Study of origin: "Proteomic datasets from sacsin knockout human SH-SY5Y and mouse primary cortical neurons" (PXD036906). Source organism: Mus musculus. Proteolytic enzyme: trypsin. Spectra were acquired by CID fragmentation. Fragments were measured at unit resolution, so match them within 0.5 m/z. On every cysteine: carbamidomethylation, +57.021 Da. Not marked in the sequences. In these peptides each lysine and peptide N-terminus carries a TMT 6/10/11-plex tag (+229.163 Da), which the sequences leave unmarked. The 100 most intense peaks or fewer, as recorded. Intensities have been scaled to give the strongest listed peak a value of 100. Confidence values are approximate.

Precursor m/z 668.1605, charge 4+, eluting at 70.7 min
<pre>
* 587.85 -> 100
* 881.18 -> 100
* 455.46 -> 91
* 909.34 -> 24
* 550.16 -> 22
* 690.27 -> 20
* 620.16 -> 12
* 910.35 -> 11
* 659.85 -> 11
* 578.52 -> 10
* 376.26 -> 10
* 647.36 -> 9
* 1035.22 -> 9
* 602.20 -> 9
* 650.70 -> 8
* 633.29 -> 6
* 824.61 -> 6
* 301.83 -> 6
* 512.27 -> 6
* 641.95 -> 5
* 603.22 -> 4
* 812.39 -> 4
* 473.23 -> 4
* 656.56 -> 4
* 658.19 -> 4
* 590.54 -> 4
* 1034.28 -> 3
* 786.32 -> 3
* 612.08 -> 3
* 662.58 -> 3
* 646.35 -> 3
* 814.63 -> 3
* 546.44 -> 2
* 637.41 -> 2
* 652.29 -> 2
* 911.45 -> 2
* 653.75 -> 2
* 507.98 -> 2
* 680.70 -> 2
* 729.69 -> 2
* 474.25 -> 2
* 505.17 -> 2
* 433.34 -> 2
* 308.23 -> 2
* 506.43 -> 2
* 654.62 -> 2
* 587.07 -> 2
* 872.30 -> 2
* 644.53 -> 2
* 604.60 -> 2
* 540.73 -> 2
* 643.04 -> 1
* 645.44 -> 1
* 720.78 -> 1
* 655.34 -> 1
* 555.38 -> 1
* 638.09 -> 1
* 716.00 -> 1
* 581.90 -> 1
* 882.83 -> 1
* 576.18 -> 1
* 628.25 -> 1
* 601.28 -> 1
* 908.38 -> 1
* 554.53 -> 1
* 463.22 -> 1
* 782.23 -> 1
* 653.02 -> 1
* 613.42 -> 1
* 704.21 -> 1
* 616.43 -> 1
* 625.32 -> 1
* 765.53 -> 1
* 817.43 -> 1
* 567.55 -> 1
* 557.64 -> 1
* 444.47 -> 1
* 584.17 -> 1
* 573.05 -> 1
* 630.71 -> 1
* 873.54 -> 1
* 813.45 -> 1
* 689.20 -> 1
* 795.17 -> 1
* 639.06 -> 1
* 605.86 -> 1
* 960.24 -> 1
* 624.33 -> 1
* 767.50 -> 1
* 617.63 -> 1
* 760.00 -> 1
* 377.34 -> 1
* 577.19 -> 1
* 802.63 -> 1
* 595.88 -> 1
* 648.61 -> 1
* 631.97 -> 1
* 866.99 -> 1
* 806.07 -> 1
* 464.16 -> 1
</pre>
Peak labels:
376.26,y1
377.34,y1 M+1
455.46,y6++
550.16,b11+++
587.85,b12+++
602.20,y3
603.22,y3 M+1
620.16,b13+++
690.27,b15+++
812.39,y5
813.45,y5 M+1
824.61,b11++
881.18,b12++
909.34,y6
910.35,y6 M+1
Candidate peptides: {"GKLEEAHPTLIIPPLPEK": "firm, 99%"}
Mods: only the fixed ones; Chemical formula: C116[13C]12H212N25[15N]3O32; Calculated monoisotopic mass: 2668.6136 Da; Precursor error: -0.3 ppm; Intensity explained: 69%; Taxon: Mus musculus; Precursor neutral mass: 2668.613 Da